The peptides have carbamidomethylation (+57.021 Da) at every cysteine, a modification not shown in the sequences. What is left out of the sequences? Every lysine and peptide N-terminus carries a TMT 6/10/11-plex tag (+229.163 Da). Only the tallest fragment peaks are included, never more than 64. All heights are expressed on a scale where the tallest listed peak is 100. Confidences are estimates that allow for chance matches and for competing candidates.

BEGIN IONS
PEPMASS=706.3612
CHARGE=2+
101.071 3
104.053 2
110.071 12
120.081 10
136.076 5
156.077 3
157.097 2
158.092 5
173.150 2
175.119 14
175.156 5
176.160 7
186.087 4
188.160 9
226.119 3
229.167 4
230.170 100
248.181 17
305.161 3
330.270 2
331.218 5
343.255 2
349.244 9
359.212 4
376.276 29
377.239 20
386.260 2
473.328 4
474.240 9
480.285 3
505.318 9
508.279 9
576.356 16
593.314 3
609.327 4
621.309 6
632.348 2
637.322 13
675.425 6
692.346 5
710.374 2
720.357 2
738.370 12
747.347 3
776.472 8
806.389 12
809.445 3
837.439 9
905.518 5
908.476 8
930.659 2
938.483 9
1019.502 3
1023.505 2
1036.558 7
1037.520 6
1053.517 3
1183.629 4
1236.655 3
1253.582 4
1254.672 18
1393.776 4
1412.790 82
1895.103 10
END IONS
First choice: EDFANVNAFR
Match probability: 0.99
Also possible: none
Modifications: only the fixed ones
Chemical formula: C60[13C]4H95N16[15N]O19
Calculated monoisotopic mass: 1410.7095 Da
Precursor mass error: -1.1 ppm
Share of listed intensity explained: 32%
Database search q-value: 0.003
From protein: NADP-dependent malic enzyme (ME1, P48163)
Protein positions: 245-254
Measured neutral mass: 1410.708 Da
Cleavage: one end was not made by the enzyme
Residues the ladder does not order: V6-N7, A8-F9
Labelled peaks:
m/z 120.08: immonium F
m/z 158.09: y1-NH3
m/z 175.12: y1
m/z 230.17: cleaved tag
m/z 305.16: y2-NH3
m/z 331.22: a1
m/z 359.21: b1
m/z 474.24: b2
m/z 593.31: a3
m/z 621.31: b3
m/z 692.35: b4
m/z 806.39: b5
m/z 938.48: y8
m/z 1019.50: b7
m/z 1053.52: y9

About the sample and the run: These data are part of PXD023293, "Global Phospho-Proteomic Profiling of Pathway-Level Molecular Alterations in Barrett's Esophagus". Organism of origin: Homo sapiens. Sample details: material: esophageal biopsy; multiplexed: Barrett's esophagus, paired adjacent normal and non-Barrett's control biopsies. Protease: trypsin. Instrument | Q Exactive HF-X. Note that fragments of known charge are reported as if singly charged.